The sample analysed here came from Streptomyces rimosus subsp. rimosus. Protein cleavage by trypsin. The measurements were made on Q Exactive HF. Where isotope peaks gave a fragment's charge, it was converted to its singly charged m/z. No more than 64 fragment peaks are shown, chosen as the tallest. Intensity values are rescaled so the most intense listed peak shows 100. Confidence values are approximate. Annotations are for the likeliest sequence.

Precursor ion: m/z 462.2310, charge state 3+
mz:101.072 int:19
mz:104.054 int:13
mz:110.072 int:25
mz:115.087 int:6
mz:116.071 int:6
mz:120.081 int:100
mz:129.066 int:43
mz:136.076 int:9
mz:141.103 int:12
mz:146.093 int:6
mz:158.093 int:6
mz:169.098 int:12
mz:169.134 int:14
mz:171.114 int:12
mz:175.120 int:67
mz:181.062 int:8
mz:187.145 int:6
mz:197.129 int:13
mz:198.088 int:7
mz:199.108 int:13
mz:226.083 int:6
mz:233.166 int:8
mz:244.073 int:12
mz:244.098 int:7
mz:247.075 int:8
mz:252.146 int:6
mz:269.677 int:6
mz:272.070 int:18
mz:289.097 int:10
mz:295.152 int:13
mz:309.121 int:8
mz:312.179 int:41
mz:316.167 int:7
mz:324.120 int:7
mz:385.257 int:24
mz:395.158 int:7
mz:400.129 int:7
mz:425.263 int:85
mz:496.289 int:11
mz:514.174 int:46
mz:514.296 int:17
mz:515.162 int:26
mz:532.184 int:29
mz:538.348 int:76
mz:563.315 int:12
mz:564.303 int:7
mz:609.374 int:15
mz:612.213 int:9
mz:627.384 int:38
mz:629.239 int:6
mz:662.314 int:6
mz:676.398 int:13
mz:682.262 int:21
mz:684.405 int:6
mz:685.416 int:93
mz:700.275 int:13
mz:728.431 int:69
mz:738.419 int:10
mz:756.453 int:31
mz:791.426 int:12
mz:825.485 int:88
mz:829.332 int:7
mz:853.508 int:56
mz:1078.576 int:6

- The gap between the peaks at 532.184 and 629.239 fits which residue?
  Subtraction gives 97.055, which matches the residue mass of proline (P) (97.053).

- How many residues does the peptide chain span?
  Peptide length = 11 residues.

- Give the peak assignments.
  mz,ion
101.072,a1
110.072,imm. H
120.081,imm. F
141.103,int PA-CO
158.093,y1-NH3
169.098,int PA
175.120,y1
269.677,y4++
272.070,b2-NH3
289.097,b2
295.152,y2-NH3
312.179,y2
316.167,int PAF
400.129,b3-NH3
425.263,y3
514.174,b4-H2O
515.162,b4-NH3
532.184,b4
538.348,y4
612.213,b5-NH3
629.239,b5
682.262,b6-H2O
685.416,y5
700.275,b6
756.453,y6
829.332,b7-H2O
853.508,y7
1078.576,y9-H2O

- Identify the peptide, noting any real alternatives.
  QC(cam)QDPAFLLHR
Confidence in the match: confident

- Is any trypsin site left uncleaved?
  There are none.

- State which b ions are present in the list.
  b2, b4, b5 and b6.